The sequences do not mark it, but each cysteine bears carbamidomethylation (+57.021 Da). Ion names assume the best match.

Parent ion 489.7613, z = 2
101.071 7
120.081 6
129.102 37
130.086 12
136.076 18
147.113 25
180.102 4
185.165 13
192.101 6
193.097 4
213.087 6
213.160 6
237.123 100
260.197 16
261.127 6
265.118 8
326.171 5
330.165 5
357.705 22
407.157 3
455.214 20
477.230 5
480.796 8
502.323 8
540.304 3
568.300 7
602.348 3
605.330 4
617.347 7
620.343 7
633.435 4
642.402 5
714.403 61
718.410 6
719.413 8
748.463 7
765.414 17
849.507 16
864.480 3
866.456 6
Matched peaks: y1-H2O 129.102 | y1-NH3 130.086 | Imm-Y 136.076 | y1 147.113 | PD internal 213.087 | a2 237.123 | y2 260.197 | b2 265.118 | PDL internal 326.171 | y6^2 357.705 | PDLE internal 455.214 | y4 502.323 | PDLEI internal 568.300 | y5 617.347 | y6 714.403
Peptide: TYPDLEIK (99%)
Modified residues: none
Chemical formula: C45H71N9O15
Theoretical neutral mass: 977.5070 Da
Precursor error: +1.1 ppm
Share of listed intensity explained: 68%
Neutral mass: 977.508 Da
Residues the ladder does not order: T1-Y2, L5-E6
Probable second peptide in the scan: KTDLFILK (2+, m/z 489.31): b5 605.330 | y5 633.435 | b6 718.410 | y6 748.463 | y7 849.507

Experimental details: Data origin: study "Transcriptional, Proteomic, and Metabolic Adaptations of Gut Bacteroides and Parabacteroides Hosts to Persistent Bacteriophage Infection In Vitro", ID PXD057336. Digestion of the proteins employed trypsin. Instrument: Orbitrap Exploris 480; fragmentation: HCD.